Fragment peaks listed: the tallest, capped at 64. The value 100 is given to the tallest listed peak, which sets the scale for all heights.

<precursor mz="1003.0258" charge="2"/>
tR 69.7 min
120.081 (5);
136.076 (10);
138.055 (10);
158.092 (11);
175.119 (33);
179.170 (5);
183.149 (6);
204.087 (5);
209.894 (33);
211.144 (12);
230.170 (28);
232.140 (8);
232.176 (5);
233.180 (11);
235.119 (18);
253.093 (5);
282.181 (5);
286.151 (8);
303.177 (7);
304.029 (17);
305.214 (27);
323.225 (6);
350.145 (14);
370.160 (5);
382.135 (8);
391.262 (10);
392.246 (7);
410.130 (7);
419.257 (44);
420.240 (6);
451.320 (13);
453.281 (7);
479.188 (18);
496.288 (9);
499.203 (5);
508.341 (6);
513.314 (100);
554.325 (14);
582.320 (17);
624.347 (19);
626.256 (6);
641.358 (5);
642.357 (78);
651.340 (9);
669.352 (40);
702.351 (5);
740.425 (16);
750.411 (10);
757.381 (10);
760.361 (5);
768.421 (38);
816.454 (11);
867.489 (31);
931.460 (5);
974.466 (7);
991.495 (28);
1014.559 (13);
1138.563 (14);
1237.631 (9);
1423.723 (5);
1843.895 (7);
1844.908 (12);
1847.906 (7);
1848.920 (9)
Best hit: [+304.2071]-NYSVVFPHDEPLAGR
Certainty: 0.99
Chemical formula: C85[13C]7H138N22[15N]2O26
Precursor error: -1.0 ppm
Explained intensity: 75%
Protein match: Sarcosine dehydrogenase, mitochondrial (Sardh, Q64380)
Marked peaks: 120.08 = imm(F), 136.08 = imm(Y), 158.09 = y1-NH3, 175.12 = y1, 183.15 = int(PL-CO), 211.14 = int(PL), 232.14 = y2, 235.12 = int(PH), 253.09 = int(HD), 282.18 = int(PLA), 286.15 = y3-NH3, 303.18 = y3, 305.21 = whole tag, 350.15 = int(PHD), 382.14 = int(HDE), 391.26 = a1, 419.26 = b1, 479.19 = int(PHDE), 496.29 = y5-NH3, 513.31 = y5, 554.33 = a2, 582.32 = b2, 624.35 = y6-H2O, 641.36 = a3, 642.36 = y6, 651.34 = b3-H2O, 669.35 = b3, 740.43 = a4, 750.41 = b4-H2O, 757.38 = y7, 768.42 = b4, 867.49 = b5, 974.47 = y9-NH3, 991.50 = y9, 1014.56 = b6, 1138.56 = y10, 1237.63 = y11, 1423.72 = y13

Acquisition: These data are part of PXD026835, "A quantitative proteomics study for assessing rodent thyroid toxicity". This sample is of Rattus norvegicus origin. The enzyme used for digestion was trypsin. These are HCD spectra acquired on Q Exactive HF.